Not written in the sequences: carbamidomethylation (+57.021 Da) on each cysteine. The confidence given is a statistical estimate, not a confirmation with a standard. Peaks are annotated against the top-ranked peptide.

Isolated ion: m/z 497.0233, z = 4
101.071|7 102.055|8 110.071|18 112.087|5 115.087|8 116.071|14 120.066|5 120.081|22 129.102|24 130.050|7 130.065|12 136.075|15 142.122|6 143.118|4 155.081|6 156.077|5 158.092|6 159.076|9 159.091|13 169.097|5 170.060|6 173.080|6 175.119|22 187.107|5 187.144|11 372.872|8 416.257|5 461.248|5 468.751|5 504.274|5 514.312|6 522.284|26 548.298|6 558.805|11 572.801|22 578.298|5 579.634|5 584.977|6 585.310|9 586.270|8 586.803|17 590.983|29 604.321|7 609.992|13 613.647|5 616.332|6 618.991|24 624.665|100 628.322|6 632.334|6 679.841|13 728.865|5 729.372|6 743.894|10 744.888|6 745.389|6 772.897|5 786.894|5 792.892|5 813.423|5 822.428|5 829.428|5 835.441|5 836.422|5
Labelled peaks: y1 at 175.12, y3 at 416.26, y5 at 616.33, y6 at 745.39, y9++ at 522.28, y10++ at 586.80, y11++ at 679.84, y12++ at 743.89, y13+++ at 548.30, y14+++ at 590.98, y15+++ at 624.67, y15++++ at 468.75, b15+++ at 604.32, y1-NH3 at 158.09, y10-NH3++ at 578.30, y13-NH3++ at 813.42, a2 at 187.14, int(TQRK) at 514.31, immonium Q at 101.07, immonium E at 102.06, immonium R-NH3 at 112.09, immonium W at 159.09
Suggested sequence: ITQRKWEAAREAEQLR
Certainty: 99%
Formula: C85H141N29O26
Calculated mass: 1984.0603 Da
Share of listed intensity explained: 47%
Bond coverage: 11 of 15
Precursor neutral mass: 1984.064 Da
Order not shown by the fragments: A8-R10, A12-E13, Q14-L15

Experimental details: The sample originates from Homo sapiens. Conditions of this sample: strain: EBV-transformed B-lymphoblastoid cell line; material: cells; medium: RPMI with 10% fetal calf serum; extract: HLA-DQ bound peptides, anti-DQ affinity purification and acid elution; method: nano-LC C18, Q Exactive data-dependent acquisition, positive mode. Ions fragmented via HCD.